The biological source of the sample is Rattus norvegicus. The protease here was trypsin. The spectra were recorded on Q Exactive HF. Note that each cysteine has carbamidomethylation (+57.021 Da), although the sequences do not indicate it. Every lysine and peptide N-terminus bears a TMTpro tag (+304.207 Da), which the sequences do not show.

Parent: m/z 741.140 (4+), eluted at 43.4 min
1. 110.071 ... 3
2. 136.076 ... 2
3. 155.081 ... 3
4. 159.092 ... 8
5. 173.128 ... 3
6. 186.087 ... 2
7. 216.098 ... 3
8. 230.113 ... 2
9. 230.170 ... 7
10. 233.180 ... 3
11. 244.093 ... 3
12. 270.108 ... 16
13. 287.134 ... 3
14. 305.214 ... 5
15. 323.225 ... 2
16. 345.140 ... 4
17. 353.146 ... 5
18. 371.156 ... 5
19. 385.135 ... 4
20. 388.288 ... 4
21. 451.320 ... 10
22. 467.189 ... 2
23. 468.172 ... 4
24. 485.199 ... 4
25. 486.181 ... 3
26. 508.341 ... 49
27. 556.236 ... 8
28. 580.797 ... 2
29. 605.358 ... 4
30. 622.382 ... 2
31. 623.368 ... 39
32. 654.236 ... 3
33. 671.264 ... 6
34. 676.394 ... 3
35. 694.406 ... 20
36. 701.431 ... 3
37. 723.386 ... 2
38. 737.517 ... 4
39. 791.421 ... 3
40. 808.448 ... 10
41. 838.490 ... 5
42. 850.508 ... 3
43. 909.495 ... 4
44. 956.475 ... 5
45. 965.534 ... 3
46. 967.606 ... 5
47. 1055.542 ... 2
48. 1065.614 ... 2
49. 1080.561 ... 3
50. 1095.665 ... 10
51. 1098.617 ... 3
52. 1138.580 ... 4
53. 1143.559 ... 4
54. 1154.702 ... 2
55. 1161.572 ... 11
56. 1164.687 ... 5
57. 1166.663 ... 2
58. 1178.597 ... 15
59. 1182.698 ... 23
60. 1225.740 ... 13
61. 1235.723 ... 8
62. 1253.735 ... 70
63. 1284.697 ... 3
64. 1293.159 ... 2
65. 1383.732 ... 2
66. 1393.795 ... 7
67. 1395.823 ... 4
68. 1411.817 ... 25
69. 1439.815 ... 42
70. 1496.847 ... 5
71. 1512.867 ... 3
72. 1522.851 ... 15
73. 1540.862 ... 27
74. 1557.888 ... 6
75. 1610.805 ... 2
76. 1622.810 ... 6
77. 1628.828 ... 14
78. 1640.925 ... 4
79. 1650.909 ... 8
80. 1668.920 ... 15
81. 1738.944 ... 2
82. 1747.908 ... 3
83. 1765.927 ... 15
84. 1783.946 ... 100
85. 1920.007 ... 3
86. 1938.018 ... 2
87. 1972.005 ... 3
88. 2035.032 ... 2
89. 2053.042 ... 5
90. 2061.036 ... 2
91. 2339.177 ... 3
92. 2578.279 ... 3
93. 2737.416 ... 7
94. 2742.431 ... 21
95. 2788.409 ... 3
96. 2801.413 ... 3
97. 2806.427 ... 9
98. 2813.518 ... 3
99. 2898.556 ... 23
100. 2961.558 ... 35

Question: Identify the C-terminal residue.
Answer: Lysine, K.

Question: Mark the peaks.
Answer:
- y1, 451.320
- y2, 508.341
- y3, 623.368
- y4, 694.406
- y5, 808.448
- y6, 909.495
- y9, 1178.597
- b1, 737.517
- b3, 967.606
- b4, 1095.665
- b5, 1182.698
- b6, 1253.735
- b7, 1439.815
- b8, 1540.862
- b9, 1668.920
- b10, 1783.946
- b12, 1938.018
- b13, 2053.042
- b16, 2339.177
- y3-H2O, 605.358
- y4-H2O, 676.394
- y5-NH3, 791.421
- y9-NH3, 1161.572
- y9-H2O++, 580.797
- b5-H2O, 1164.687
- b6-H2O, 1235.723
- b8-H2O, 1522.851
- b9-H2O, 1650.909
- b10-H2O, 1765.927
- b12-H2O, 1920.007
- b13-H2O, 2035.032
- a5, 1154.702
- a6, 1225.740
- a7, 1411.817
- a8, 1512.867
- a9, 1640.925
- int PG, 155.081
- int NA, 186.087
- int QS, 216.098
- int TQ, 230.113
- int QD, 244.093
- int DPG, 270.108
- int QSA, 287.134
- int EQS, 345.140
- int PGDT, 371.156
- int DPGD, 385.135
- int PGDTN, 485.199
- int PGDTNA, 556.236
- immonium W, 159.092
- intact tag, 305.214

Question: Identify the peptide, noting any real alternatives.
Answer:
1. KTEQSAWTQDPGDTNAN[Deamidated]GK: 99%

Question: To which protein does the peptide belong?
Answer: Protein LYRIC (Mtdh, Q9Z1W6), residues 315 to 333.

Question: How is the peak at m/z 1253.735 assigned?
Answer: The m/z 1253.735 peak is b6, meaning the first 6 residues (KTEQSA), charge 1+.

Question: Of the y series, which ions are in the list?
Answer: y1, y2, y3, y4, y5, y6 and y9.

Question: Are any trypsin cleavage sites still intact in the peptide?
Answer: 1 in total, after K1.